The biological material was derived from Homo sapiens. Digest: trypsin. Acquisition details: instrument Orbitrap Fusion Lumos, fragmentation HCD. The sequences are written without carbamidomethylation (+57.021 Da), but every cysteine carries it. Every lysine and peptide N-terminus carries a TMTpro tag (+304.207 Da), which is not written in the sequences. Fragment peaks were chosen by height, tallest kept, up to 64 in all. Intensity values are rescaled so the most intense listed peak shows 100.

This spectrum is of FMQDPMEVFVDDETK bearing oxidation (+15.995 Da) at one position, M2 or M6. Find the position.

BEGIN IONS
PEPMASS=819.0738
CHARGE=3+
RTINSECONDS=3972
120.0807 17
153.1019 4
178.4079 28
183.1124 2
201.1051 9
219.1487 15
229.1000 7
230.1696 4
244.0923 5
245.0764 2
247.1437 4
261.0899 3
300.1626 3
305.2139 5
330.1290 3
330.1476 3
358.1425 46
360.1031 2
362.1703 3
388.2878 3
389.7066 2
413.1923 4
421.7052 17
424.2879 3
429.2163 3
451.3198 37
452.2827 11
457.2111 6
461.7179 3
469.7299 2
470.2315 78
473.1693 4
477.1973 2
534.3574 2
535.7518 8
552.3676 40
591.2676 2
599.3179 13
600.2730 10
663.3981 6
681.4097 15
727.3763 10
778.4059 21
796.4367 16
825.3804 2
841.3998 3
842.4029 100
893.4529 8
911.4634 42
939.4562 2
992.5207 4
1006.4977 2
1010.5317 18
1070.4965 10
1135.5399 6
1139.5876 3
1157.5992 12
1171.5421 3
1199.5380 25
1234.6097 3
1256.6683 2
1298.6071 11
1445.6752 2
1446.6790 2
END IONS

The modified site is M2, giving FM[Oxidation]QDPMEVFVDDETK. The ion evidence from b2 at 599.3179, b3 at 727.3763 and b4 at 842.4029 matches a modified M2 and not a modification on M6.

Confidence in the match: 99%
Interpreted peaks:
120.0807 → imm. F
201.1051 → internal-PM-28
219.1487 → internal-VF-28
229.1000 → internal-PM
244.0923 → internal-QD
245.0764 → internal-DE
247.1437 → internal-VF
261.0899 → internal-ME
305.2139 → cleaved tag
330.1290 → internal-VDD
358.1425 → internal-PME
360.1031 → internal-DDE
362.1703 → internal-FVD
424.2879 → a1
451.3198 → y1
452.2827 → b1
457.2111 → internal-PMEV
473.1693 → internal-DPME
477.1973 → internal-FVDD
534.3574 → y2-18
552.3676 → y2
599.3179 → b2
663.3981 → y3-18
681.4097 → y3
727.3763 → b3
778.4059 → b4-64
796.4367 → y4
825.3804 → b4-17
842.4029 → b4
893.4529 → y5-18
911.4634 → y5
939.4562 → b5
992.5207 → y6-18
1006.4977 → b6-64
1010.5317 → y6
1070.4965 → b6
1135.5399 → b7-64
1139.5876 → y7-18
1157.5992 → y7
1171.5421 → a7
1199.5380 → b7
1234.6097 → b8-64
1256.6683 → y8
1298.6071 → b8
1445.6752 → b9
1446.6790 → b9 iso1